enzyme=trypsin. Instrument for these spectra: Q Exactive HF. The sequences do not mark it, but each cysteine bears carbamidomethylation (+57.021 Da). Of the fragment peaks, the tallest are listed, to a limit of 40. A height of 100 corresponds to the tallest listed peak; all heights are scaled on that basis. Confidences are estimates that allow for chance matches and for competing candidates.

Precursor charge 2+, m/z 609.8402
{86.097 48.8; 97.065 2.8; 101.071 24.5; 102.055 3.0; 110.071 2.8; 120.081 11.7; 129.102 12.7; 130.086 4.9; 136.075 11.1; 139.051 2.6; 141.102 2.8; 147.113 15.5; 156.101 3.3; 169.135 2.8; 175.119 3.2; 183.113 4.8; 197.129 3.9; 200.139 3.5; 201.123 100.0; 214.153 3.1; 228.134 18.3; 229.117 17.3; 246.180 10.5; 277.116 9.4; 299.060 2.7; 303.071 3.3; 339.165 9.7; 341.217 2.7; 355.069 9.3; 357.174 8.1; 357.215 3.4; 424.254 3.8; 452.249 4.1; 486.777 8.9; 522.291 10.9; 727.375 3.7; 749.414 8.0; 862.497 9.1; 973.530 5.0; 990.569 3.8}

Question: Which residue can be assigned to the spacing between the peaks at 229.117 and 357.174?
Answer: That is a gap of 128.057, so it matches glutamine (Q) (residue mass 128.059).

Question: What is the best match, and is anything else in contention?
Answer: DIQINIFEVK [99%]

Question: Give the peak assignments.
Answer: 201.123 (a2+); 86.097 (Imm-L/I); 101.071 (Imm-Q); 228.134 (IN internal); 229.117 (b2+); 147.113 (y1+); 129.102 (y1-H2O+); 120.081 (Imm-F); 522.291 (y4+); 246.180 (y2+); 339.165 (b3-H2O+); 277.116 (FE internal); 862.497 (y7+); 486.777 (y8-H2O++); 357.174 (b3+); 749.414 (y6+); 130.086 (y1-NH3+); 452.249 (b4-H2O+); 990.569 (y8+); 200.139 (IN-CO internal); 357.215 (y3-H2O+); 102.055 (Imm-E); 341.217 (INI internal)

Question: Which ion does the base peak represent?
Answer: m/z 201.123, ion a2+, the first 2 residues (DI), charge 1+, minus CO.

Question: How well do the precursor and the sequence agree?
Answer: Referenced to the computed m/z of 609.8401, the error is +0.2 ppm.

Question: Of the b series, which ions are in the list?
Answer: b2 and b3.